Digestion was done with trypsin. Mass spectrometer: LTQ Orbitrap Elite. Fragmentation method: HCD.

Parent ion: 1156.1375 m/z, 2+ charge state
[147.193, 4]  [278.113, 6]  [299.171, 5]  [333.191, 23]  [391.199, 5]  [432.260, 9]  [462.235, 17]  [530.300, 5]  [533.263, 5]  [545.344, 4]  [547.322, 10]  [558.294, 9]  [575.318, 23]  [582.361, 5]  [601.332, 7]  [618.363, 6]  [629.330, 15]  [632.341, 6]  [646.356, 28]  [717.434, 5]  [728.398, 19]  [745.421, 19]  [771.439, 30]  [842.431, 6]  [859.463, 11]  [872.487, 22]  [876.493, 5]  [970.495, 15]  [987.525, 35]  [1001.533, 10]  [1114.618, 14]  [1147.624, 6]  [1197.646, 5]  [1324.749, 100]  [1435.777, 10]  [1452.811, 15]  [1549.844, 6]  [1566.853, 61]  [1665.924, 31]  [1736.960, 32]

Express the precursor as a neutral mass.
Computed: 2310.260 Da. Method: (m/z − 1.00728) × 2.

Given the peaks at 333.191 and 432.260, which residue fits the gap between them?
Taking the difference yields 99.069, in agreement with valine (V), residue mass 99.068.

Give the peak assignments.
mz,ion
333.191,y2
432.260,y3
545.344,y4
771.439,y6
872.487,y7
1001.533,y8
1114.618,y9
1324.749,y11
1452.811,y12
1566.853,y13
1665.924,y14
1736.960,y15
462.235,b4
575.318,b5
646.356,b6
745.421,b7
859.463,b8
987.525,b9
1435.777,y12-NH3
558.294,b5-NH3
629.330,b6-NH3
728.398,b7-NH3
970.495,b9-NH3
547.322,a5
618.363,a6
717.434,a7
1147.624,parent-NH3^2+
278.113,internal YN
299.171,internal NLA
391.199,internal LYN

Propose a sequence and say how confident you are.
ALYNLAVNQPILETPELVWK
Est. probability: 99%
Not ruled out: -

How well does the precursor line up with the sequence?
Theoretical m/z = 1156.1385, thus error = -0.8 ppm.

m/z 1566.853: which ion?
m/z 1566.853 corresponds to y13, i.e. the last 13 residues (NQPILETPELVWK), charge 1+.

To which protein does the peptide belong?
Pre-mRNA-splicing factor cwf4 (cwf4, P87312), residues 489 to 508.